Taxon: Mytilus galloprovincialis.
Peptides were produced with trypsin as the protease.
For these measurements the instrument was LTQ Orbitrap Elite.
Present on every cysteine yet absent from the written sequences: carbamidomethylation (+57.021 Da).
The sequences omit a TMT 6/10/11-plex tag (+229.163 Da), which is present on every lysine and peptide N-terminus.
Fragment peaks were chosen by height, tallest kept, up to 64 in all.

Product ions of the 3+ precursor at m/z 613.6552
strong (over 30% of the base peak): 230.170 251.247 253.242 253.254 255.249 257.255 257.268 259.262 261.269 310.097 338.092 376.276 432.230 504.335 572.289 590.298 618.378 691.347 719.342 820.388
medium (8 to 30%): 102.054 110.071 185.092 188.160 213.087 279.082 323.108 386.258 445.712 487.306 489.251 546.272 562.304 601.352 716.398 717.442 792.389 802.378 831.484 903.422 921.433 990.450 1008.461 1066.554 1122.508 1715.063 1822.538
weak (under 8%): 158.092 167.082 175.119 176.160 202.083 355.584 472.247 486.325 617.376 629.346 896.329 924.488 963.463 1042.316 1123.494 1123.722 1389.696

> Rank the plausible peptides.
- SDGTETTSNVNQK (confidence 99%)

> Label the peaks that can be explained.
230.170 (tag ion) | 719.342 (b5) | 590.298 (b4) | 376.276 (y1) | 618.378 (y3) | 572.289 (b4-18) | 820.388 (b6) | 504.335 (y2) | 432.230 (b2) | 691.347 (a5) | 601.352 (y3-17) | 562.304 (a4) | 802.378 (b6-18) | 489.251 (b3) | 487.306 (y2-17) | 903.422 (b7-18) | 717.442 (y4) | 990.450 (b8-18) | 102.054 (immonium E) | 1122.508 (b9) | 792.389 (a6) | 831.484 (y5) | 921.433 (b7) | 1008.461 (b8) | 486.325 (y2-18)

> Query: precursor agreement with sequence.
Taking 613.6547 as the calculated m/z, the error equals +0.8 ppm.

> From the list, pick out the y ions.
y1, y2, y3, y4 and y5.

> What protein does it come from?
Prolyl endopeptidase (MGAL_10B066831, A0A8B6BMG3), residues 196 to 208.

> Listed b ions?
b2, b3, b4, b5, b6, b7, b8 and b9.